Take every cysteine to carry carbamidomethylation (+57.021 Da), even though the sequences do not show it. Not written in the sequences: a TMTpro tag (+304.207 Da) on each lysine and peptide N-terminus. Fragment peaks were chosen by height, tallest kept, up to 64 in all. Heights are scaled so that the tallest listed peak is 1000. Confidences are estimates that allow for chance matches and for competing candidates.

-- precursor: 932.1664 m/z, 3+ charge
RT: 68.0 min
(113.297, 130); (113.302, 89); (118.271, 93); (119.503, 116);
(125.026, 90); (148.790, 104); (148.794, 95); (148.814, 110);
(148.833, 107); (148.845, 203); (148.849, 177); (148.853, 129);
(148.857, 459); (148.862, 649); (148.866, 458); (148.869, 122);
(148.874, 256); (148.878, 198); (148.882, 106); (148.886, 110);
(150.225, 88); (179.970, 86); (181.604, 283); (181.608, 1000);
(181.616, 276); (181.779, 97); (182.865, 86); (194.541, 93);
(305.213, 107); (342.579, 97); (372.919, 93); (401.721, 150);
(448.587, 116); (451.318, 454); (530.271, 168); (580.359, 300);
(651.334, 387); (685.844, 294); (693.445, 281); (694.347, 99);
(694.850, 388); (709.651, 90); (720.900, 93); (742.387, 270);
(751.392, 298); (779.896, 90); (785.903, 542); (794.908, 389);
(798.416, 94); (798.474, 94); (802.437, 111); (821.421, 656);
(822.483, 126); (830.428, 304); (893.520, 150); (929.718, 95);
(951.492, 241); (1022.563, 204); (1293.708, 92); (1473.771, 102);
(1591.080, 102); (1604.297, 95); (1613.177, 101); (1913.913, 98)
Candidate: RPEDQELESLSAIEAELEK
How sure: 0.99
PTMs: only the fixed ones
Elemental formula: C108[13C]14H202N26[15N]4O43
Calculated mass: 2793.4893 Da
Intensity explained: 45%
Cleavages seen: 13 of 18
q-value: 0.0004
Protein: Chromogranin-A (CHGA, P10645)
Protein positions: 428-446
Measured neutral mass: 2793.477 Da
Residues the ladder does not order: R1-D4, Q5-E6, L7-E8
Matched peaks:
| m/z | ion |
|---|---|
| 305.213 | cleaved tag |
| 401.721 | b4++ |
| 451.318 | y1 |
| 530.271 | b6++ |
| 580.359 | y2 |
| 651.334 | b8++ |
| 685.844 | b9-H2O++ |
| 693.445 | y3 |
| 694.850 | b9++ |
| 742.387 | b10-H2O++ |
| 751.392 | b10++ |
| 785.903 | b11-H2O++ |
| 794.908 | b11++ |
| 802.437 | b4 |
| 821.421 | b12-H2O++ |
| 822.483 | y4 |
| 830.428 | b12++ |
| 893.520 | y5 |
| 951.492 | b14++ |
| 1022.563 | y6 |
| 1293.708 | y9 |

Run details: Sample: Homo sapiens. Experimental condition: material: Merkel cell carcinoma cells. Digest: trypsin. Mass spectrometer Orbitrap Eclipse, fragmentation HCD.